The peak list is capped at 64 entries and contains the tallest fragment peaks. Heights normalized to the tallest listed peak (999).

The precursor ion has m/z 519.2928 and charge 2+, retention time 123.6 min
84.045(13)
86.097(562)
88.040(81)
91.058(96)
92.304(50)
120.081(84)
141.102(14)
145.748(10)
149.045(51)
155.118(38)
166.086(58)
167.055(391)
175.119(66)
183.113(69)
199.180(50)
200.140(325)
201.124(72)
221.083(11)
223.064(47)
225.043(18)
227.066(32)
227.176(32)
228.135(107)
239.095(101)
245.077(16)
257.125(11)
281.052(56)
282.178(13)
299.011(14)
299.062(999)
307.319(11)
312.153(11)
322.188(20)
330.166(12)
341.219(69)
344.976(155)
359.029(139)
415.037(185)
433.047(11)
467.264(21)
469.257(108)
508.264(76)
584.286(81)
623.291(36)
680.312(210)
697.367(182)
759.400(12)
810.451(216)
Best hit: NLLIDFFR
Est. probability: 0.99
Modifications: none
Chemical formula: C50H76N12O12
Calculated mass: 1036.5706 Da
Cleavages seen: 6 of 7
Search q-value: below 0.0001
From protein: Ribosome production factor 2 homolog (Rpf2, Q9JJ80)
Position in protein: 161-168
Organism: Mus musculus
Measured neutral mass: 1036.571 Da
Peaks accounted for:
84.045(13) (?)
86.097(562) (immonium L/I)
88.040(81) (immonium D)
91.058(96) (?)
92.304(50) (?)
120.081(84) (immonium F)
141.102(14) (?)
145.748(10) (?)
149.045(51) (?)
155.118(38) (?)
166.086(58) (?)
167.055(391) (?)
175.119(66) (y1)
183.113(69) (?)
199.180(50) (?)
200.140(325) (a2)
201.124(72) (?)
221.083(11) (?)
223.064(47) (?)
225.043(18) (?)
227.066(32) (?)
227.176(32) (?)
228.135(107) (b2)
239.095(101) (?)
245.077(16) (?)
257.125(11) (?)
281.052(56) (?)
282.178(13) (?)
299.011(14) (?)
299.062(999) (?)
307.319(11) (?)
312.153(11) (?)
322.188(20) (y2)
330.166(12) (?)
341.219(69) (b3)
344.976(155) (?)
359.029(139) (?)
415.037(185) (?)
433.047(11) (?)
467.264(21) (?)
469.257(108) (y3)
508.264(76) (?)
584.286(81) (y4)
623.291(36) (?)
680.312(210) (?)
697.367(182) (y5)
759.400(12) (?)
810.451(216) (y6)

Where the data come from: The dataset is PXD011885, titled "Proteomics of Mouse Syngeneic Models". The material is from Mus musculus. Ten commonly used mouse syngeneic tumor models were characterised by proteomics, alongside genomics and transcriptomics, to compare them with human tumors for immuno-oncology model selection. Cells grown in vitro and tumors grown in immunocompetent strain-matched mice were split into membrane-enriched and soluble fractions. These runs are membrane fractions, one per model. Experimental condition: strain: CT26; tumor type: colorectal cancer; extract: membrane-enriched fraction. Proteins were cut into peptides with trypsin. How were the spectra acquired? On Q Exactive, using HCD.